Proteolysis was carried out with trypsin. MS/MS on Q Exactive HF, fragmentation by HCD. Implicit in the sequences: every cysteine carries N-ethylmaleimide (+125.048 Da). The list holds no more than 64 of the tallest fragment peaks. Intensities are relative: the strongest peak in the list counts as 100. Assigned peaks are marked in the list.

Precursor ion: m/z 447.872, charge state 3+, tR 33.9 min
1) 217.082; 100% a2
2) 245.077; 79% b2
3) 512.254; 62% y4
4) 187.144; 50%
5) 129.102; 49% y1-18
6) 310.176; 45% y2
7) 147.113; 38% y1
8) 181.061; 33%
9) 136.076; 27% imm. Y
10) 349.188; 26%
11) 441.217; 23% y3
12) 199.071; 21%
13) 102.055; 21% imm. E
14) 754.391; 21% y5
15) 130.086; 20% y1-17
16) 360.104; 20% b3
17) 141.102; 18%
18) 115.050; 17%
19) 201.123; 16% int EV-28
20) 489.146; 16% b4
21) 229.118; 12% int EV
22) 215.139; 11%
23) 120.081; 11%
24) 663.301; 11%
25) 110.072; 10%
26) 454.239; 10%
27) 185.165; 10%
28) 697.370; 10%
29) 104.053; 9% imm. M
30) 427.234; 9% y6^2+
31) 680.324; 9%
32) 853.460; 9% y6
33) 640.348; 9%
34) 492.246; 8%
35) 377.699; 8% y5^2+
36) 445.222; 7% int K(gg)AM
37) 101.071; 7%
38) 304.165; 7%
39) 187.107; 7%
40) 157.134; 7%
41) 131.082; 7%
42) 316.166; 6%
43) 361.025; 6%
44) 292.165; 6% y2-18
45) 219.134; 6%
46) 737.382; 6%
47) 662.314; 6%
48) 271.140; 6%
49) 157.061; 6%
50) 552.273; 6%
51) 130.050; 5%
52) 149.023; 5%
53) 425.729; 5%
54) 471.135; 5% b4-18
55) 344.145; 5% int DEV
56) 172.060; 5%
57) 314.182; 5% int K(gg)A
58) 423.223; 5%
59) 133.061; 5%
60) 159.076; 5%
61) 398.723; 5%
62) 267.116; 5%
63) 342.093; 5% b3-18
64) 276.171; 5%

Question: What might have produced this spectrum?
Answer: {"DEDEVK(gg)AMYK": "99%"}